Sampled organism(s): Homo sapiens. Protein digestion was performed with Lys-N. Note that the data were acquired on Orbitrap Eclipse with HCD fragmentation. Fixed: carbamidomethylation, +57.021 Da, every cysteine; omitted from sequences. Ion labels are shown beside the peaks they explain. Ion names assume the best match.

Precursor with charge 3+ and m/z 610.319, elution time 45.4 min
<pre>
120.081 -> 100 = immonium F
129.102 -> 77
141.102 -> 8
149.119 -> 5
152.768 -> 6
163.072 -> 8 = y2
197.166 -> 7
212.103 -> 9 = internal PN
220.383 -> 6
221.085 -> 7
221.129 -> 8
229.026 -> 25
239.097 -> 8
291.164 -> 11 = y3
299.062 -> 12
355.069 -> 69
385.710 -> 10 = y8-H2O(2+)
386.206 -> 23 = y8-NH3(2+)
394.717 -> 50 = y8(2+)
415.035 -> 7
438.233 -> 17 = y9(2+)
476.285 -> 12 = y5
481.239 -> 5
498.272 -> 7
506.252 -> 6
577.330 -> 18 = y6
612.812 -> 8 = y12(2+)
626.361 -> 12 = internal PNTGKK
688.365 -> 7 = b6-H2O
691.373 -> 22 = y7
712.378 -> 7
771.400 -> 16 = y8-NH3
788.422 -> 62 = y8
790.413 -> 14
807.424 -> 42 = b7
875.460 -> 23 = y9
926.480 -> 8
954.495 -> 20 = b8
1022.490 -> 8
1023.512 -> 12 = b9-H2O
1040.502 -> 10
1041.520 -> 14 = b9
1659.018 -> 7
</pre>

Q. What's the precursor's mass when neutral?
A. The calculation (m/z − 1.00728) × 3 returns 1827.935 Da.

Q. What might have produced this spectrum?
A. KLTFDTTFSPNTGKKSG, 0.99

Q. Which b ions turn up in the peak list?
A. b7, b8 and b9.

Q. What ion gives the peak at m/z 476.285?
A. The m/z 476.285 peak is y5, meaning the last 5 residues (GKKSG), charge 1+.